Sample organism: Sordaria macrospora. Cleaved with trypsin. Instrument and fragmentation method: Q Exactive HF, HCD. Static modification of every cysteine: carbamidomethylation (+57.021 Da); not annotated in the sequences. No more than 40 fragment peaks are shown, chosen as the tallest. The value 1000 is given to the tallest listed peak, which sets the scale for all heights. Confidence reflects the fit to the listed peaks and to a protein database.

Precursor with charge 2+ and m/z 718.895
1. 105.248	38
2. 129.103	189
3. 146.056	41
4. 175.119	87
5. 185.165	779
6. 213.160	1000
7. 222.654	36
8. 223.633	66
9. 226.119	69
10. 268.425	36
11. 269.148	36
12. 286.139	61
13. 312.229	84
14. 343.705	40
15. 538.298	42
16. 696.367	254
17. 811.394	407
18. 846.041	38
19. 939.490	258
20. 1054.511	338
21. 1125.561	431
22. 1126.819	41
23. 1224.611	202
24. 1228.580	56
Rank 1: VLVADKDASSLYR
How sure: 99%
Cleavages seen: 8 of 12 | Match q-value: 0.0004 | Protein match: 20beta-hydroxysteroid dehydrogenase (SMACR_07804, A0A8S8ZKZ8) | Taxon: Sordaria macrospora | Stretches of unproven order: V1-L2, A8-S9, S10-Y12
Assigned peaks:
mz,ion
213.160,b2
185.165,a2
1125.561,y10
811.394,y7
1054.511,y9
939.490,y8
696.367,y6
1224.611,y11
175.119,y1
312.229,b3
286.139,internal VAD
538.298,y4